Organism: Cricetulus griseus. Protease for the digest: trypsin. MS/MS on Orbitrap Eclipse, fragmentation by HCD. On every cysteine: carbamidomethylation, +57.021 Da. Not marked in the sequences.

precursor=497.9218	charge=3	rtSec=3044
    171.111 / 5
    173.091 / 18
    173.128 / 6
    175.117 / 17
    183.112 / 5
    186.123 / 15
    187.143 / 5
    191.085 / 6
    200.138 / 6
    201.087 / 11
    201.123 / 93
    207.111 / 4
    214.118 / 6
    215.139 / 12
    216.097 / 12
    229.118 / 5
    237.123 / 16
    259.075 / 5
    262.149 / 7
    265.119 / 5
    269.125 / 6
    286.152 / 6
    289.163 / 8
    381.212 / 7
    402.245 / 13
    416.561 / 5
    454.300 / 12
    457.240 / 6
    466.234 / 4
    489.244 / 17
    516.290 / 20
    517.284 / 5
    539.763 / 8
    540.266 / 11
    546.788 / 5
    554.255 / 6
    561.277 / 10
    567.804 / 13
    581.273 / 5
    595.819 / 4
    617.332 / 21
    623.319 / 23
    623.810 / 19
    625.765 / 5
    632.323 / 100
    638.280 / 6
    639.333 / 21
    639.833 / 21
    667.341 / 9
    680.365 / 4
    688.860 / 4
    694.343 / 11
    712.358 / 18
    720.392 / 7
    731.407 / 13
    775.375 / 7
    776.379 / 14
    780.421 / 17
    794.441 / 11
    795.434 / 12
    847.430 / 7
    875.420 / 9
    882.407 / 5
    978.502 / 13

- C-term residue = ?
  Arginine, symbol R.

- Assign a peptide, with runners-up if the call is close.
  DIERPTYTNLNR
Match confidence: 99%

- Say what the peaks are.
  175.117: y1; 201.123: a2; 216.097: int TN; 229.118: b2; 237.123: int TY-CO; 265.119: int TY; 286.152: int ER; 289.163: y2; 402.245: y3; 516.290: y4; 567.804: y9^2+; 617.332: y5; 623.319: y10-H2O^2+; 623.810: y10-NH3^2+; 632.323: y10^2+; 680.365: y11-NH3^2+; 688.860: y11^2+; 694.343: b6-H2O; 712.358: b6; 847.430: a7; 875.420: b7; 978.502: y8

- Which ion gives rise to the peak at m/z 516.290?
  For m/z 516.290, the assignment is y4: the last 4 residues (NLNR), charge 1+.

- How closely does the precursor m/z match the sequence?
  -2.8 ppm, based on a calculated m/z of 497.9232.